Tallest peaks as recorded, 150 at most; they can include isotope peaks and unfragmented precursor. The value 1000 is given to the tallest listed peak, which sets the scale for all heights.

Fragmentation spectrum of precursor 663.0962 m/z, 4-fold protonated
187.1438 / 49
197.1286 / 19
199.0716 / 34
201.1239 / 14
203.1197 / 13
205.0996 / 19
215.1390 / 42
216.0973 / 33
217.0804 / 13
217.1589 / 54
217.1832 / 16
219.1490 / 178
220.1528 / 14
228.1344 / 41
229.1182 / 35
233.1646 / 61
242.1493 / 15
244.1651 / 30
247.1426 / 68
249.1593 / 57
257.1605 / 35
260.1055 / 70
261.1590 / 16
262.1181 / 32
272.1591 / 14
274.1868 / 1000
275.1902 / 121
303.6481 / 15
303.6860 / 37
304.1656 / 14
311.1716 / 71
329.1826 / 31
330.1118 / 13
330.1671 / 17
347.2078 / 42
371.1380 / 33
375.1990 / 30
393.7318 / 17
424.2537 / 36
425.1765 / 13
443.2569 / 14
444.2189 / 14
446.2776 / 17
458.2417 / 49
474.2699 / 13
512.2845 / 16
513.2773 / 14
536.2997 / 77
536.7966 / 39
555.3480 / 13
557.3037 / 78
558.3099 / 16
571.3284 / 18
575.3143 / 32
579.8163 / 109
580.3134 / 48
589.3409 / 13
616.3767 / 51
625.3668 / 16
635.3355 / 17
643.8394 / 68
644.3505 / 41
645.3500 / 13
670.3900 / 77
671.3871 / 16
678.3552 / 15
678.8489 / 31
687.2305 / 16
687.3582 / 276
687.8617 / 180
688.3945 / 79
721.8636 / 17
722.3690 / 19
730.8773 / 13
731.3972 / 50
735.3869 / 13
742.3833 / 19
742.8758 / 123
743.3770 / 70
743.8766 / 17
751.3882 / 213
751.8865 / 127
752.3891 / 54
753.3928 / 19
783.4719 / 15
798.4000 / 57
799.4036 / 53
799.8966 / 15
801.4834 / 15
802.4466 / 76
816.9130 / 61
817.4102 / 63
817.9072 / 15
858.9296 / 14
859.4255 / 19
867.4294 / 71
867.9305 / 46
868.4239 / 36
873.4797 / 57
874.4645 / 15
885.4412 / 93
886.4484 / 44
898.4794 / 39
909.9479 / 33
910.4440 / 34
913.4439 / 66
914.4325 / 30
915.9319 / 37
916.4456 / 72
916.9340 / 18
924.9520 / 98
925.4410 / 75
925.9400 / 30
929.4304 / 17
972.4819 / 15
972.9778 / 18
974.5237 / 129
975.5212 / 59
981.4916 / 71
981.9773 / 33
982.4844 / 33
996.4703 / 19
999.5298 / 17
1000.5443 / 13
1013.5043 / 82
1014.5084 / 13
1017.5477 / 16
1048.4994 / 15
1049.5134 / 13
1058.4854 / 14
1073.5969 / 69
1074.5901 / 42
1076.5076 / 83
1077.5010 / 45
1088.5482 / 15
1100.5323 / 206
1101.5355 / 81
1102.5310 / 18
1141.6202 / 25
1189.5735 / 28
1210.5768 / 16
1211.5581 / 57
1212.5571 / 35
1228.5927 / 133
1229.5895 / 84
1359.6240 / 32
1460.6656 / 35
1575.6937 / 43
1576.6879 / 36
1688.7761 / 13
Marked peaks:
  187.14 int(LT-CO)
  197.13 int(LT-H2O)
  199.07 int(DT-H2O)
  201.12 int(LD-CO)
  215.14 int(LT)
  216.10 int(QS)
  217.08 int(DT)
  219.15 a2
  220.15 a2 iso1
  228.13 int(GGL)
  229.12 int(LD)
  247.14 b2
  257.16 y2-NH3
  260.11 int(MQ)
  262.12 int(FGG)
  272.16 int(GLT)
  274.19 y2
  275.19 y2 iso1
  304.17 b3
  329.18 int(GGLT)
  330.17 int(LDT)
  375.20 int(FGGL)
  393.73 y7^2+
  446.28 a5
  474.27 b5
  536.30 y10^2+
  536.80 y10^2+ iso1
  557.30 b6-H2O
  558.31 b6-H2O iso1
  575.31 b6
  579.82 y11^2+
  580.31 y11^2+ iso1
  635.34 y12-NH3^2+
  643.84 y12^2+
  670.39 b7-H2O
  671.39 b7-H2O iso1
  678.36 y13-H2O^2+
  678.85 y13-NH3^2+
  687.36 y13^2+
  687.86 y13^2+ iso1
  688.39 b7
  742.38 y14-H2O^2+
  742.88 y14-NH3^2+
  743.38 y14-NH3^2+ iso1
  743.88 y14-NH3^2+ iso2
  751.39 y14^2+
  751.89 y14^2+ iso1
  752.39 y14^2+ iso2
  783.47 b8-H2O
  801.48 b8
  816.91 y15^2+
  817.41 y15^2+ iso1
  817.91 y15^2+ iso2
  858.93 y16-NH3^2+
  859.43 y16-NH3^2+ iso1
  867.43 y16^2+
  867.93 y16^2+ iso1
  898.48 y8-NH3
  915.93 y17-H2O^2+
  916.45 y17-NH3^2+
  924.95 y17^2+
  972.48 y18-H2O^2+
  972.98 y18-H2O^2+ iso1
  981.49 y18^2+
  999.53 b10-H2O
  1017.55 b10
  1088.55 y20^2+
Best candidate: VFGGLTLLDTMQSQSGVEAIRGDVR (confidence 99%)
Modifications: none
Molecular formula: C113H189N33O38S
Calculated mass: 2648.3592 Da
Error: -1.3 ppm
Backbone bonds with an ion: 15 of 24
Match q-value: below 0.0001
Protein: Ribonucleoside-diphosphate reductase subunit beta (nrdF, A0AAX1K4Q9)
Organism: Streptococcus mutans
Order not shown by the fragments: V1-F2, G4-L5, G16-E18, A19-D23, V24-R25

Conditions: The sample originates from Streptococcus mutans serotype C. Sample details: material: cytoplasmic membrane; medium: Terleckyj defined medium; genotype: wild type. For digestion, trypsin was used. What were the spectra measured on? Q Exactive HF.